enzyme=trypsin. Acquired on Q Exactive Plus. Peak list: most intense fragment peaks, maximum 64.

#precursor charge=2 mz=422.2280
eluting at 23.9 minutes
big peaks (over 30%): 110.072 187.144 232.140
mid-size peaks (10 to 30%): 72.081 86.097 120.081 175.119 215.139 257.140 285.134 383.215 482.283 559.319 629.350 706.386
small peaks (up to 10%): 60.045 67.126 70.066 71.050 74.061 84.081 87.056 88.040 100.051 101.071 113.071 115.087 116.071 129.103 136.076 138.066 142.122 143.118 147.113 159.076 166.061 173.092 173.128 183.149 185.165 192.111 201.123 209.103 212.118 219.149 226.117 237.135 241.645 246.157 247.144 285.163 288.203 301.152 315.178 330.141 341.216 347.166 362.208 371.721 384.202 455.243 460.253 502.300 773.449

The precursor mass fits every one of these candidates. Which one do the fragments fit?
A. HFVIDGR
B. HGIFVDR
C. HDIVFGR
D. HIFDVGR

The answer is A.

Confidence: 99%
Peak annotations: y1 = 175.119; y2 = 232.140; y3 = 347.166; y4 = 460.253; y5 = 559.319; y6 = 706.386; b2 = 285.134; b3 = 384.202; y3-NH3 = 330.141; a2 = 257.140; int. FV-CO = 219.149; int. FV = 247.144; imm(V) = 72.081; imm(L/I) = 86.097; imm(D) = 88.040; imm(H) = 110.072; imm(F) = 120.081